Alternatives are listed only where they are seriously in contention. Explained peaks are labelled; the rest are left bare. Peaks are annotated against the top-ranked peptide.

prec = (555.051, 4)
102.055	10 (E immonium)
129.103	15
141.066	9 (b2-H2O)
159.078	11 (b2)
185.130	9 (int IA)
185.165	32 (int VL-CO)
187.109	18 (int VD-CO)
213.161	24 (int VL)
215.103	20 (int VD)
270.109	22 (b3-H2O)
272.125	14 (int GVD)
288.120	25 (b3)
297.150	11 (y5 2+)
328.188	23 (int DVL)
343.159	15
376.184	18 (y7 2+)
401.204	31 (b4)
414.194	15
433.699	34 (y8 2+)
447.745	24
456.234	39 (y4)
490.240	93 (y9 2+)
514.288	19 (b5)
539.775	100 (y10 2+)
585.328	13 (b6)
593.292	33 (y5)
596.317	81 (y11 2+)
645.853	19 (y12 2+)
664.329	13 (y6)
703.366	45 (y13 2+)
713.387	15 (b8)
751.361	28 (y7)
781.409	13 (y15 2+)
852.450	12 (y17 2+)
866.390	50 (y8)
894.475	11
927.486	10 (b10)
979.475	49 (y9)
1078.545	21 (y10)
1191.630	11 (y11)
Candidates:
1. ASELIAAGVDVLVLDSAHGHSR | 99%
Share of listed intensity explained: 92%
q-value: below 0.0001
From protein: Inosine-5'-monophosphate dehydrogenase (guaB, Q72D85)
Location: 233-254
Species: Nitratidesulfovibrio vulgaris
Neutral mass: 2216.175 Da

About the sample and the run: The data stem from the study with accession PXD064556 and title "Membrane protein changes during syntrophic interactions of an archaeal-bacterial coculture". Species listed for the study: Nitratidesulfovibrio vulgaris str. Hildenborough and Methanococcus maripaludis S2. Stationary-phase cells pelleted, washed, sonicated in Tris; 100 µg protein reduced, alkylated and trypsin-digested by protein aggregation capture; peptides analysed by EASY nanoLC1000 with Orbitrap Exploris 480 MS/MS, label-free. Recorded for this sample: material: whole cells; medium: CCMA medium, anaerobic, 37 °C; time: stationary phase. Digestion enzyme: trypsin. MS2 spectra: HCD, acquired on Orbitrap Exploris 480.